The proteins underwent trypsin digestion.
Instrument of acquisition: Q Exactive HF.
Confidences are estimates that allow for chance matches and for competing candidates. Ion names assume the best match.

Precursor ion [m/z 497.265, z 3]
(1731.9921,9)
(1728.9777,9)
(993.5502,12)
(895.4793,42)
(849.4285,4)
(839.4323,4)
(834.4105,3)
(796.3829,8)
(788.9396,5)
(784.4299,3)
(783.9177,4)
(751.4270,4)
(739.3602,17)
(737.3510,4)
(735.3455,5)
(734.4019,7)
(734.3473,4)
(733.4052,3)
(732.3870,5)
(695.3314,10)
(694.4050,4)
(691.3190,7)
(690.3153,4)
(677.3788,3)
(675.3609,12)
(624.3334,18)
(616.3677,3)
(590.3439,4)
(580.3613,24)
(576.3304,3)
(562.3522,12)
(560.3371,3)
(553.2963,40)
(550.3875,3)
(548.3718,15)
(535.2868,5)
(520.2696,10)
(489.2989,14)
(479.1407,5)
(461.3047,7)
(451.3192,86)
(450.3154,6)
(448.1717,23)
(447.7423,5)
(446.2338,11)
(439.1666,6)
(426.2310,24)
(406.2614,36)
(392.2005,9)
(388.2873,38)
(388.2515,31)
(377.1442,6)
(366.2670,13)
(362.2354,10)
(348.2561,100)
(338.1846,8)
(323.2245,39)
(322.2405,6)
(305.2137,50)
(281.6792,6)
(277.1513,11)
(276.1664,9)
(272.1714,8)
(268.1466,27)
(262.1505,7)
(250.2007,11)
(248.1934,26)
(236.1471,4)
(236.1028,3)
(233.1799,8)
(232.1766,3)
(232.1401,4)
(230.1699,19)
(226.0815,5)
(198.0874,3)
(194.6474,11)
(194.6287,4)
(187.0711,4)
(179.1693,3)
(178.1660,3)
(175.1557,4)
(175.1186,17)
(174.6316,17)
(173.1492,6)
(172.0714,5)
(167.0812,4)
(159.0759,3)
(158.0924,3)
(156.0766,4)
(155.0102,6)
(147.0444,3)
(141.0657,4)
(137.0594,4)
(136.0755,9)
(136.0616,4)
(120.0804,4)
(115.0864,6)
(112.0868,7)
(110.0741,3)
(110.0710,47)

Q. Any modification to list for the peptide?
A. Yes, it bears a TMTpro tag on the N-terminus, oxidation on M2 and a TMTpro tag on K8.

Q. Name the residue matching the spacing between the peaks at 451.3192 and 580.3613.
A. Gap 129.0421: glutamate (E), residue mass 129.0426.

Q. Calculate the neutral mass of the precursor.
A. 1488.773 Da, which is the difference m/z − 1.00728 multiplied by 3.

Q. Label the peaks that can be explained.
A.
m/z 451.32: y1
m/z 580.36: y2
m/z 694.41: y3
m/z 751.43: y4
m/z 406.26: b1
m/z 553.30: b2
m/z 624.33: b3
m/z 739.36: b4
m/z 796.38: b5
m/z 562.35: y2-H2O
m/z 281.68: y2-H2O^2
m/z 677.38: y3-NH3
m/z 734.40: y4-NH3
m/z 849.43: y5-NH3
m/z 489.30: b2-CH4SO
m/z 535.29: b2-H2O
m/z 560.34: b3-CH4SO
m/z 675.36: b4-CH4SO
m/z 732.39: b5-CH4SO
m/z 305.21: intact tag

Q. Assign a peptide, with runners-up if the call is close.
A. [TMTpro]-TM[Oxidation]ADGNEK[TMTpro] (0.99)

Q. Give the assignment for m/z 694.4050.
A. m/z 694.4050 is identified as y3, representing the last 3 residues (NEK), charge 1+.

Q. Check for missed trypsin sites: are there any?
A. No, none.

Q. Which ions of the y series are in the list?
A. y1, y2, y3 and y4.

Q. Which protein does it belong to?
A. 14-3-3 protein eta (Ywhah, P68511), residues 70 to 77.